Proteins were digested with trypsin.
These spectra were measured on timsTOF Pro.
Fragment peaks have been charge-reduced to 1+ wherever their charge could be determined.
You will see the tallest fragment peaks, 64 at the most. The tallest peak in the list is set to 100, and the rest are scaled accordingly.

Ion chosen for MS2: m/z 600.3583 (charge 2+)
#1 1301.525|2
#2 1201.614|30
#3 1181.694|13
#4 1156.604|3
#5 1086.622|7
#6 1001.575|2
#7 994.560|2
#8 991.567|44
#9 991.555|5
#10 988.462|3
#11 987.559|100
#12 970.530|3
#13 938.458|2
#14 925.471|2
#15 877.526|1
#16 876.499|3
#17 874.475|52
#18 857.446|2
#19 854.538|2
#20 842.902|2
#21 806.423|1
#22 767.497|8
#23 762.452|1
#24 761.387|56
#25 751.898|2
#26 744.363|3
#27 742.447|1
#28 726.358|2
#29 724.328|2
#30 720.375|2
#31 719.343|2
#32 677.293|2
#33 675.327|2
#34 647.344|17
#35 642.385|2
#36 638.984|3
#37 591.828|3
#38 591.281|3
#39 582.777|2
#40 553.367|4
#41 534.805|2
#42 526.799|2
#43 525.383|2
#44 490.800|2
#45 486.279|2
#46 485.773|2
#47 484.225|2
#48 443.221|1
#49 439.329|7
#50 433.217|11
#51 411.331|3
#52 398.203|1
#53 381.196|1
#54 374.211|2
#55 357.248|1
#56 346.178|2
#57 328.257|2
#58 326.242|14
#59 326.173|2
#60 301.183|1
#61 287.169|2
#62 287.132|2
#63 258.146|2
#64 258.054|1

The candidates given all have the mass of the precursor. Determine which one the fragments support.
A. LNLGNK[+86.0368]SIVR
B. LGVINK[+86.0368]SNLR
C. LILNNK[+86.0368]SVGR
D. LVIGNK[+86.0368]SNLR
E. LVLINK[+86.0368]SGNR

Candidate E: LVLINK[+86.0368]SGNR. Matches among the b and y ions: 1 for A, 1 for B, 1 for C, 4 for D and 13 for E.

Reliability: fairly confident
Peak assignments: 987.56: y8, 761.39: y6, 874.48: y7, 647.34: y5, 326.24: b3, 433.22: y4, 767.50: b6, 1086.62: y9, 439.33: b4, 553.37: b5, 970.53: y8-NH3, 411.33: a4, 744.36: y6-NH3, 486.28: y8-NH3²⁺+i, 857.45: y7-NH3, 854.54: b7, 534.81: y9-H2O²⁺, 485.77: y8-NH3²⁺, 346.18: y3, 381.20: y6²⁺